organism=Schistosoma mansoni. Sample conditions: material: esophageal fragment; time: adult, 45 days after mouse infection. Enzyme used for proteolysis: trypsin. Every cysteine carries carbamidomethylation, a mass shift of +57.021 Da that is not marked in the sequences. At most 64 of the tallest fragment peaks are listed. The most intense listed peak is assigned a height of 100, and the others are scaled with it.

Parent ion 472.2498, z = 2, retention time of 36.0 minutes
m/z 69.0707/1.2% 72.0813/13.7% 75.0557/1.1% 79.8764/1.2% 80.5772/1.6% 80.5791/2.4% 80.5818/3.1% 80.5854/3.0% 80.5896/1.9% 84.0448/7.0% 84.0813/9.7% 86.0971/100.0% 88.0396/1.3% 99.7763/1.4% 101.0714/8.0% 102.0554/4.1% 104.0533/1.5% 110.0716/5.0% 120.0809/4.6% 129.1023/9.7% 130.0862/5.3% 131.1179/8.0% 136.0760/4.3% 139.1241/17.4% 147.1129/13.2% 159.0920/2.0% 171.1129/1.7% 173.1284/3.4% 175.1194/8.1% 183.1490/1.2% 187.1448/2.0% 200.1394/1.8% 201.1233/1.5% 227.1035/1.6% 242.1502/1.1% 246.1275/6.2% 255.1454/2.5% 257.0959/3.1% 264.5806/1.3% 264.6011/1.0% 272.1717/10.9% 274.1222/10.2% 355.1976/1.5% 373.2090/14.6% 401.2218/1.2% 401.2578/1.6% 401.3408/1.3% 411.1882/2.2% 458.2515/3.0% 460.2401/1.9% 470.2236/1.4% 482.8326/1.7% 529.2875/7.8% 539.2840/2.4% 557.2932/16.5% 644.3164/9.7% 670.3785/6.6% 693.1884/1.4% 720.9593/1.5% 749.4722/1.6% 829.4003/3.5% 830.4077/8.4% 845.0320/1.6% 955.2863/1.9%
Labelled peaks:
147.11: y1
373.21: y3
460.24: y4
557.29: y5
670.38: y6
830.41: y7
274.12: b2
129.10: y1-H2O
130.09: y1-NH3
355.20: y3-H2O
539.28: y5-H2O
246.13: a2
227.10: internal PE
411.19: internal PSPE
84.04: E-H2O immonium
84.08: K-NH3 immonium
86.10: L/I immonium
102.06: E immonium
Possible identities:
1. ICLPSPEK 99%
PTMs: only the fixed ones
Molecular formula: C41H70N10O13S
Theoretical neutral mass: 942.4845 Da
Bonds covered: 6 of 7
Precursor neutral mass: 942.485 Da
Residues the ladder does not order: P6-E7